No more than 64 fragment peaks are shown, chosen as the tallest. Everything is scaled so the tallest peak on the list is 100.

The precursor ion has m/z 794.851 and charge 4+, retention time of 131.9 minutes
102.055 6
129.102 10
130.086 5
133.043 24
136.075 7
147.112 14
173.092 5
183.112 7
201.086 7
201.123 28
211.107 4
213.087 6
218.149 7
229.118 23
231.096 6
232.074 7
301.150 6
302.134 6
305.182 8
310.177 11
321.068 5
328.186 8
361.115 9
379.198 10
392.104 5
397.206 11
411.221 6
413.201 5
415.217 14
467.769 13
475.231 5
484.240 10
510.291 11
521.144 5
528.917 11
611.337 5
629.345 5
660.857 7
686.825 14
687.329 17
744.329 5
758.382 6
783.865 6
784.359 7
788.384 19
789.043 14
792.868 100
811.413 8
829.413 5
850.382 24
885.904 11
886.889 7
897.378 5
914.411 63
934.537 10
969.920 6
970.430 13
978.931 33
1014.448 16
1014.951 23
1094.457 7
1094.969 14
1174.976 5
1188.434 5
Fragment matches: 147.11 -> y1, 218.15 -> y2, 305.18 -> y3, 934.54 -> y9, 467.77 -> y9²⁺, 686.83 -> y12²⁺, 792.87 -> y14²⁺, 528.92 -> y14³⁺, 850.38 -> y15²⁺, 885.90 -> y16²⁺, 914.41 -> y17²⁺, 978.93 -> y18²⁺, 1014.45 -> y19²⁺, 1094.46 -> y20²⁺, 229.12 -> b2, 328.19 -> b3, 415.22 -> b4, 629.35 -> b6, 129.10 -> y1-H2O, 130.09 -> y1-NH3, 783.87 -> y14-H2O²⁺, 784.36 -> y14-NH3²⁺, 969.92 -> y18-H2O²⁺, 211.11 -> b2-H2O, 310.18 -> b3-H2O, 397.21 -> b4-H2O, 510.29 -> b5-H2O, 611.34 -> b6-H2O, 811.41 -> b8-H2O, 102.06 -> a1, 201.12 -> a2, 173.09 -> internal-EA-CO, 201.09 -> internal-EA, 213.09 -> internal-DP, 231.10 -> internal-TE, 232.07 -> internal-AC[Carbamidomethyl], 302.13 -> internal-TEA, 321.07 -> internal-C[Carbamidomethyl]C[Carbamidomethyl], 361.12 -> internal-EAC[Carbamidomethyl], 392.10 -> internal-AC[Carbamidomethyl]C[Carbamidomethyl], 521.14 -> internal-EAC[Carbamidomethyl]C[Carbamidomethyl], 133.04 -> Imm-C(cam), 136.08 -> Imm-Y, 687.33 -> y12²⁺ iso1, 970.43 -> y18-H2O²⁺ iso1, 1014.95 -> y19²⁺ iso1
Shortlist:
1. EVVSLTEAC[Carbamidomethyl]C[Carbamidomethyl]AEGADPDC[Carbamidomethyl]YDTRTSALSAK (very strong, 99%)
Modifications: carbamidomethylation on C9, carbamidomethylation on C10 and carbamidomethylation on C18
Elemental formula: C128H206N36O52S3
Monoisotopic mass: 3175.3744 Da
Matched intensity: 82%
Bond coverage: 16 of 28
Protein match: Vitamin D-binding protein (GC, P02774)
Position in protein: 66-94
Taxon: Homo sapiens

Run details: The sample analysed here came from Homo sapiens. The sample: material: colorectal tissue, microdissected cells (FFPE); clinical group: normal mucosa. The peptides come from proteins digested with trypsin. The fragments were produced by HCD.